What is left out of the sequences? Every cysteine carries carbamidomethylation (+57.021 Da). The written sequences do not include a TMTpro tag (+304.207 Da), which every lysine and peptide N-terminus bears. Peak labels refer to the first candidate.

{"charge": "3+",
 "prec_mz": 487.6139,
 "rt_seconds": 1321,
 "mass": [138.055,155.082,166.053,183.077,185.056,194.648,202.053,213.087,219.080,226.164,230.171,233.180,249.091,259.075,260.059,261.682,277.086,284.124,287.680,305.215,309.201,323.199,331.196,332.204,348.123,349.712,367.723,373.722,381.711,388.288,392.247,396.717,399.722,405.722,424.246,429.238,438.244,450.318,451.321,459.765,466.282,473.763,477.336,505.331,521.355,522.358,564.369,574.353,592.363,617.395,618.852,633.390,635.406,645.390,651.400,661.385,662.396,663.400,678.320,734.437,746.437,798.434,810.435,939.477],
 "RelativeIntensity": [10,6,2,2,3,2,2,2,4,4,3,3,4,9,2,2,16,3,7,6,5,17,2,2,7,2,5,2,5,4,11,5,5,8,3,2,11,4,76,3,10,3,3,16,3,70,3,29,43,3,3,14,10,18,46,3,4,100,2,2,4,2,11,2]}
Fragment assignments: 451.32 is y1 +K, 226.16 is y1²⁺, 522.36 is y2 +A, 261.68 is y2²⁺, 651.40 is y3 +E, 798.43 is y4 +M[Oxidation], 399.72 is y4²⁺, 392.25 is b1 +S, 505.33 is b2 +L, 592.36 is b3 +S, 663.40 is b4 +A, 810.44 is b5 +M[Oxidation], 939.48 is b6 +E, 633.39 is y3-H2O, 734.44 is y4-CH4SO, 367.72 is y4-CH4SO²⁺, 574.35 is b3-H2O, 645.39 is b4-H2O, 746.44 is b5-CH4SO, 477.34 is a2, 564.37 is a3, 635.41 is a4, 466.28 is parent-CH4SO³⁺, 219.08 is internal AM[Oxidation], 249.09 is internal M[Oxidation]E-CO, 259.08 is internal M[Oxidation]E-H2O, 277.09 is internal M[Oxidation]E, 348.12 is internal AM[Oxidation]E, 305.22 is whole tag
Peptide: SLSAM[Oxidation]EAK (confidence 99%)
Matched intensity: 79%
Bonds covered: 7 of 7
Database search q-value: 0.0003
Protein: Alanine--tRNA ligase, cytoplasmic (Aars1, Q8BGQ7)
Protein's organism: Mus musculus
Neutral mass: 1459.820 Da
Stretches of unproven order: none

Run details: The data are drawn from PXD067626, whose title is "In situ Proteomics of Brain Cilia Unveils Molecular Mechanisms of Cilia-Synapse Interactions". This one is from Mus musculus. Conditions of this sample: extract: streptavidin-enriched biotinylated proteins; fraction: fraction 7. Peptides were produced with trypsin as the protease. The technique used to fragment the peptides was HCD.